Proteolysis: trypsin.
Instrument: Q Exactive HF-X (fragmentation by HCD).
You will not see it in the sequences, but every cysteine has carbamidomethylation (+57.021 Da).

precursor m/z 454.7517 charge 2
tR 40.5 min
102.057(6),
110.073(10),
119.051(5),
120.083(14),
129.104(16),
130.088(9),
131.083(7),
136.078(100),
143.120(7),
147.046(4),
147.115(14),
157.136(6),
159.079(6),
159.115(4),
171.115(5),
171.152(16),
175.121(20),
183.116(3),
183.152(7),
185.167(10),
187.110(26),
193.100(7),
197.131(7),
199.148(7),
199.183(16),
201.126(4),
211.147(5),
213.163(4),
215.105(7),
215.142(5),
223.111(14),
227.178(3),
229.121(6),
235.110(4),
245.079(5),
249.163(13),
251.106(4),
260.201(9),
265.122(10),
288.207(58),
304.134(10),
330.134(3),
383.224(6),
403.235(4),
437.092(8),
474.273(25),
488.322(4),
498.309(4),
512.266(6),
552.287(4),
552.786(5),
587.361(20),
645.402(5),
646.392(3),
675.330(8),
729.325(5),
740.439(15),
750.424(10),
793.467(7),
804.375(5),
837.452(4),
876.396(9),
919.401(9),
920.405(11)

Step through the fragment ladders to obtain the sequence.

The precursor ion (m/z 454.7517, charge 2+) has a neutral mass of 907.489 Da.

The y ions, taken from the C-terminus, build up from water plus a proton (19.018):
y1 175.121: +156.103 = R
y2 288.207: +113.086 = L/I
y3 403.235: +115.028 = D
y4 474.273: +71.038 = A
y5 587.361: +113.088 = L/I
y6 750.424: +163.063 = Y
y7 837.452: +87.028 = S
Final y -> MH+: 71.04 = A

The matching peptide is ASYIADIR; 907.476 Da is its calculated mass. These steps cannot tell L from I.

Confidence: very high
Fragment matches:
175.121  y1
288.207  y2
403.235  y3
474.273  y4
587.361  y5
750.424  y6
837.452  y7
159.079  b2
304.134  b3-H2O
131.083  a2
201.126  DI-CO internal
223.111  SY-CO internal
229.121  DI internal
251.106  SY internal
136.078  immonium Y
Further peaks fit a co-eluting peptide: LLDVDEYEAHR, charge 3, m/z 453.90; its peaks: b2 227.178, y4 512.266, y5 675.330, y6 804.375, y7 919.401